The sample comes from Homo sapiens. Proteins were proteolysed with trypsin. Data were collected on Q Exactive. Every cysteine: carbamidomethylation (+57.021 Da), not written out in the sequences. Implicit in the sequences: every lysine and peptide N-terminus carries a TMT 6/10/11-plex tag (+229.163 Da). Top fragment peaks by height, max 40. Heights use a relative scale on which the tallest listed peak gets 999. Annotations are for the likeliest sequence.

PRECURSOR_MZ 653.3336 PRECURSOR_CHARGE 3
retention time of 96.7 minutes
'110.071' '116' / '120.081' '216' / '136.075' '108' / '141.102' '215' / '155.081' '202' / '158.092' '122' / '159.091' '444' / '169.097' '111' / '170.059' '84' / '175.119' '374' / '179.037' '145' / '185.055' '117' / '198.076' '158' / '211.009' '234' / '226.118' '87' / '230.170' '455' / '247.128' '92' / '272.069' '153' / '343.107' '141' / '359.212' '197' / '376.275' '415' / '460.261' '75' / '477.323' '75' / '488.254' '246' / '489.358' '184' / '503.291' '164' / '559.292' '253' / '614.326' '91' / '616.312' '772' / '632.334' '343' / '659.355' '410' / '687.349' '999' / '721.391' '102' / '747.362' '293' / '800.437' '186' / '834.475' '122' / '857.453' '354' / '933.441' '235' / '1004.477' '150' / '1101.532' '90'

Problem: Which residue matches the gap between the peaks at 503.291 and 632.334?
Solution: They sit 129.043 apart, and that matches glutamate (E) (residue mass 129.043).

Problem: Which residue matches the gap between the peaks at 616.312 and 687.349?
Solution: Gap 71.037: alanine (A), residue mass 71.037.

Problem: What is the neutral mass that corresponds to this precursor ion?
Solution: 1956.979 Da. Working: subtract the proton mass 1.00728 from the m/z, then multiply by 3.

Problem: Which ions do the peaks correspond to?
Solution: 687.349 is b5+ | 616.312 is b4+ | 230.170 is whole tag | 159.091 is immonium W | 659.355 is a5+ | 175.119 is y1+ | 857.453 is b7+ | 632.334 is y5+ | 747.362 is y6+ | 559.292 is b3+ | 488.254 is b2+ | 933.441 is y7+ | 141.102 is internal-PA-CO | 155.081 is internal-GP | 359.212 is b1+ | 800.437 is b6+ | 503.291 is y4+ | 1004.477 is y8+ | 158.092 is y1-NH3+ | 169.097 is internal-PA | 614.326 is y5-H2O+ | 1101.532 is y9+ | 226.118 is internal-GPA | 460.261 is a2+

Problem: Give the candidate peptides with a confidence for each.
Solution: EEAGALGPAWDESQLR
Assignment confidence: almost certain

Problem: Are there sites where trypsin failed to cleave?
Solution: Zero missed sites.

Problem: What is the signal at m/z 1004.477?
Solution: The ion at m/z 1004.477 is y8+, corresponding to the last 8 residues (AWDESQLR), charge 1+.

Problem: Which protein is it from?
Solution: Hypoxia-inducible factor 1-alpha inhibitor (HIF1AN, Q9NWT6), residues 18 to 33.